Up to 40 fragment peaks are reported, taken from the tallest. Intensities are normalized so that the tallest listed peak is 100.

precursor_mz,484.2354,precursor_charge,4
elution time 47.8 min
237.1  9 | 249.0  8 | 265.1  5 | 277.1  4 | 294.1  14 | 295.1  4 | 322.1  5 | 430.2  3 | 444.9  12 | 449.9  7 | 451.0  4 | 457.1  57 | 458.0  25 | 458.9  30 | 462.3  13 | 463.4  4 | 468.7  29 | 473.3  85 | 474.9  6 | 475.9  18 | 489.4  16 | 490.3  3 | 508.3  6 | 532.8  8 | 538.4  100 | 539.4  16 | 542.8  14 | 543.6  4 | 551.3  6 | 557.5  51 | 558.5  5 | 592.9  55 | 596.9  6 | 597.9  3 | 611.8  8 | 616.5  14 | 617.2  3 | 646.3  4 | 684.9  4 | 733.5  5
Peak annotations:
294.1 a2
322.1 b2
457.1 y13+++
489.4 y14+++
532.8 b8++
538.4 y15+++
542.8 y11++
592.9 y16+++
616.5 y12++
646.3 y7
684.9 y13++
733.5 y14++
Interpretation: (+57.02)-TYFPHFDVSHGSAQVKG
ID confidence: 60%
Observed mass: 1932.912 Da

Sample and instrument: Proteins were cut into peptides with trypsin. Fragmentation mode: CID. Fragment masses are of low resolution, good to about 0.5 m/z.